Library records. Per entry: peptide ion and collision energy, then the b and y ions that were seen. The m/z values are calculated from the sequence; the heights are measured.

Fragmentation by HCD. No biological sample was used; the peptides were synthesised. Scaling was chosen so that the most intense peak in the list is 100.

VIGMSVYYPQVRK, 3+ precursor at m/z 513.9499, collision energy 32
147.113 | 2 <y(1)>
213.160 | 16 <b(2)>
270.181 | 8 <b(3)>
303.214 | 5 <y(2)>
314.200 | 10 <y(5)(2+)>
395.732 | 6 <y(6)(2+)>
402.282 | 3 <y(3)>
477.264 | 8 <y(7)(2+)>
488.254 | 2 <b(5)>
526.798 | 6 <y(8)(2+)>
530.341 | 5 <y(4)>
570.314 | 14 <y(9)(2+)>
627.394 | 100 <y(5)>
635.834 | 3 <y(10)(2+)>
664.345 | 28 <y(11)(2+)>
720.887 | 6 <y(12)(2+)>
790.457 | 49 <y(6)>
953.520 | 64 <y(7)>
1052.589 | 9 <y(8)>
1139.621 | 12 <y(9)>

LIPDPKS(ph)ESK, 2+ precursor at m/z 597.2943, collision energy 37
147.113 | 32 <y(1)>
227.175 | 41 <b(2)>
234.145 | 67 <y(2)>
363.187 | 16 <y(3)>
378.170 | 56 <y(6)(2+)>
484.210 | 56 <y(8)(2+)>
530.186 | 12 <y(4)>
755.333 | 100 <y(6)>
967.413 | 32 <y(8)>

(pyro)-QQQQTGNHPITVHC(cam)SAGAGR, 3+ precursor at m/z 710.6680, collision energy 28
175.119 | 22 <y(1)>
240.098 | 36 <b(2)>
360.199 | 6 <y(4)>
368.156 | 39 <b(3)>
408.182 | 45 <y(8)(2+)>
431.236 | 9 <y(5)>
457.717 | 9 <y(9)(2+)>
496.215 | 17 <b(4)>
508.241 | 19 <y(10)(2+)>
518.268 | 41 <y(6)>
597.263 | 24 <b(5)>
613.309 | 89 <y(12)(2+)>
678.299 | 69 <y(7)>
681.838 | 22 <y(13)(2+)>
726.853 | 27 <b(13)(2+)>
738.860 | 20 <y(14)(2+)>
767.371 | 100 <y(15)(2+)>
806.868 | 18 <b(14)(2+)>
815.358 | 35 <y(8)>
817.894 | 94 <y(16)(2+)>
850.384 | 9 <b(15)(2+)>
881.924 | 23 <y(17)(2+)>
905.386 | 25 <b(8)>
914.426 | 11 <y(9)>
1015.474 | 11 <y(10)>
1225.611 | 18 <y(12)>
1315.639 | 14 <b(12)>

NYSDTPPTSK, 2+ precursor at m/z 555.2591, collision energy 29
147.113 | 1 <y(1)>
234.145 | 4 <y(2)>
278.114 | 28 <b(2)>
335.193 | 2 <y(3)>
365.146 | 5 <b(3)>
432.245 | 7 <y(4)>
480.173 | 1 <b(4)>
498.238 | 3 <y(9)(2+)>
529.298 | 59 <y(5)>
581.220 | 1 <b(5)>
630.346 | 30 <y(6)>
745.373 | 21 <y(7)>
832.405 | 100 <y(8)>
995.468 | 4 <y(9)>

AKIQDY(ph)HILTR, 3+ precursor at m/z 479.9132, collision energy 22
175.119 | 1 <y(1)>
200.139 | 21 <b(2)>
276.167 | 3 <y(2)>
313.223 | 7 <b(3)>
320.200 | 3 <y(5)(2+)>
389.251 | 20 <y(3)>
441.715 | 78 <y(6)(2+)>
468.702 | 21 <b(7)(2+)>
499.229 | 8 <y(7)(2+)>
502.335 | 18 <y(4)>
525.244 | 9 <b(8)(2+)>
556.309 | 34 <b(5)>
563.258 | 20 <y(8)(2+)>
581.786 | 2 <b(9)(2+)>
619.800 | 100 <y(9)(2+)>
639.394 | 2 <y(5)>
683.848 | 1 <y(10)(2+)>
799.339 | 2 <b(6)>
936.398 | 3 <b(7)>
997.450 | 3 <y(7)>

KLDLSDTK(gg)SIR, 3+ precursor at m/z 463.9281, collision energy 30
175.119 | 19 <y(1)>
242.186 | 3 <b(2)>
288.203 | 13 <y(2)>
309.190 | 7 <y(4)(2+)>
357.213 | 9 <b(3)>
359.714 | 18 <y(5)(2+)>
375.235 | 100 <y(3)>
417.227 | 2 <y(6)(2+)>
460.743 | 4 <y(7)(2+)>
470.297 | 9 <b(4)>
508.275 | 2 <b(8)(2+)>
517.285 | 3 <y(8)(2+)>
551.791 | 1 <b(9)(2+)>
557.329 | 5 <b(5)>
617.373 | 24 <y(4)>
631.341 | 3 <y(10)(2+)>
672.356 | 33 <b(6)>
718.421 | 10 <y(5)>
773.404 | 8 <b(7)>
833.448 | 8 <y(6)>
920.480 | 10 <y(7)>
1033.564 | 2 <y(8)>
1148.591 | 1 <y(9)>

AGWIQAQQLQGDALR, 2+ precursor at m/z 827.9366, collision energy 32
129.066 | 2 <b(2)>
175.119 | 15 <y(1)>
288.203 | 6 <y(2)>
315.145 | 100 <b(3)>
359.240 | 32 <y(3)>
428.229 | 21 <b(4)>
474.267 | 5 <y(4)>
531.289 | 34 <y(5)>
556.288 | 7 <b(5)>
614.326 | 2 <y(11)(2+)>
627.325 | 7 <b(6)>
659.347 | 31 <y(6)>
755.383 | 5 <b(7)>
772.431 | 31 <y(7)>
900.490 | 34 <y(8)>
996.526 | 2 <b(9)>
1028.548 | 43 <y(9)>
1099.585 | 78 <y(10)>
1227.644 | 63 <y(11)>
1340.728 | 10 <y(12)>

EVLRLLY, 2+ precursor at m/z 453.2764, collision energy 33
182.081 | 90 <y(1)>
229.118 | 12 <b(2)>
295.165 | 24 <y(2)>
498.303 | 19 <b(4)>
564.350 | 31 <y(4)>
611.388 | 22 <b(5)>
677.434 | 100 <y(5)>
724.472 | 19 <b(6)>
776.503 | 10 <y(6)>

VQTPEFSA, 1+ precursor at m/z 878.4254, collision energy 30
177.087 | 6 <y(2)>
228.134 | 31 <b(2)>
324.155 | 23 <y(3)>
329.182 | 21 <b(3)>
453.198 | 4 <y(4)>
550.251 | 100 <y(5)>
555.277 | 3 <b(5)>
651.298 | 32 <y(6)>
702.346 | 4 <b(6)>